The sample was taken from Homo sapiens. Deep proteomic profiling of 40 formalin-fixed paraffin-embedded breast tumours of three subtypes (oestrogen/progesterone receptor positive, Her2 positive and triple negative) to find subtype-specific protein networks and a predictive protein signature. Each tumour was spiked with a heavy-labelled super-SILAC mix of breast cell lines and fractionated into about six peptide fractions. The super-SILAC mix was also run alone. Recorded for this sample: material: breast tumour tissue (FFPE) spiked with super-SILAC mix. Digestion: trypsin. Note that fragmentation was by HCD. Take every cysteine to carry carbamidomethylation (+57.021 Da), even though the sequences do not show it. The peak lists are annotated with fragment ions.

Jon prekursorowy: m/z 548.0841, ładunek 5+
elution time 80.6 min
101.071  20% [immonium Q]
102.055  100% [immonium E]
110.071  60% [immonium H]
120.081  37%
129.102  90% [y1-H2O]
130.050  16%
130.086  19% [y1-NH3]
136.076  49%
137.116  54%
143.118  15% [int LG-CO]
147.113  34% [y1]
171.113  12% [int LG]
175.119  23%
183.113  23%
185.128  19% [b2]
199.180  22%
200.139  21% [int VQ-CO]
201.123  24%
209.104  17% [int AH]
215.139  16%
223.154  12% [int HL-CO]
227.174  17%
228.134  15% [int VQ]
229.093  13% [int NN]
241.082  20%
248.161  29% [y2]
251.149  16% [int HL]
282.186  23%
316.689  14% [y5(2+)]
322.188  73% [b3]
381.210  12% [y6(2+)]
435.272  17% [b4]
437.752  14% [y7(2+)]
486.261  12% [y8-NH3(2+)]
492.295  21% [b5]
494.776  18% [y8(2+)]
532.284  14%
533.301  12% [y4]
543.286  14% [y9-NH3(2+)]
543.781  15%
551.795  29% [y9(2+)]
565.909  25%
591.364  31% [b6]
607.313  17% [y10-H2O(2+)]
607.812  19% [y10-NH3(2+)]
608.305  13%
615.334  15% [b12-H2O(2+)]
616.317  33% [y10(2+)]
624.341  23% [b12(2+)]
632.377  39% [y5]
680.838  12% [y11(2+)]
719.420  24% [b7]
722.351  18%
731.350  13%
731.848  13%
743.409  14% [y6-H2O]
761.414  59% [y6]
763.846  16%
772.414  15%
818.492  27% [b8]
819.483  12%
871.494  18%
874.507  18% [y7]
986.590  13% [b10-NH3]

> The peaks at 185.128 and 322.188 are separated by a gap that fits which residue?
Taking the difference yields 137.060, in agreement with histidine (H), residue mass 137.059.

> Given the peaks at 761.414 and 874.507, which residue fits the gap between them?
The gap comes to 113.093. The residue that fits is leucine or isoleucine (L/I), residue mass 113.084.

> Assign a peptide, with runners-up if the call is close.
LAHLGVQVKGEDEEENNLEVRETK
Confidence in the match: 0.99

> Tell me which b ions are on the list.
b2, b3, b4, b5, b6, b7, b8 and b12.